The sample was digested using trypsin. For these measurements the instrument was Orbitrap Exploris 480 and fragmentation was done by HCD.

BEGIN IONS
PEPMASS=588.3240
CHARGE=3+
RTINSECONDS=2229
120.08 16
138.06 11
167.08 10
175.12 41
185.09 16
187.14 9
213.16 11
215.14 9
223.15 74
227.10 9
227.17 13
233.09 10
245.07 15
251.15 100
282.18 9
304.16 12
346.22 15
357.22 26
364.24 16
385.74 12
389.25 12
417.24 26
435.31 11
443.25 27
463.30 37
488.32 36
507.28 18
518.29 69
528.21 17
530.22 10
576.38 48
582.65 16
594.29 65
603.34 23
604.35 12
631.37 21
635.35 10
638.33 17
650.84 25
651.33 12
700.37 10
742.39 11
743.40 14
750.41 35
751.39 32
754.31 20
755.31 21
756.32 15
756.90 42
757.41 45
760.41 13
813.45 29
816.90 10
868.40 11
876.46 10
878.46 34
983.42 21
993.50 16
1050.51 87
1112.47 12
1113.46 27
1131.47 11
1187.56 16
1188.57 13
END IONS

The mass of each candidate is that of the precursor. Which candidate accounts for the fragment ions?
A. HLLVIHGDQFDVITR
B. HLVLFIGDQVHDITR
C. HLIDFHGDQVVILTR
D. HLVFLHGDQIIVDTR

Answer A: HLLVIHGDQFDVITR. b and y ions with a match: 22 for A, 7 for B, 7 for C and 5 for D.

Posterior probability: 0.99
Ions assigned:
120.08	immonium F
175.12	y1
187.14	int. IT-CO
213.16	int. LV
215.14	int. IT
223.15	a2
227.17	int. LL
251.15	b2
346.22	b3-H2O
357.22	b6^2
364.24	b3
385.74	b7^2
389.25	y3
435.31	a4
443.25	b8^2
463.30	b4
488.32	y4
507.28	b9^2
576.38	b5
582.65	prec-NH3^3
594.29	y10^2
603.34	y5
638.33	b11^2
650.84	y11^2
700.37	y12^2
750.41	y6
756.90	y13^2
813.45	y14^2
878.46	y7
993.50	y8
1050.51	y9
1187.56	y10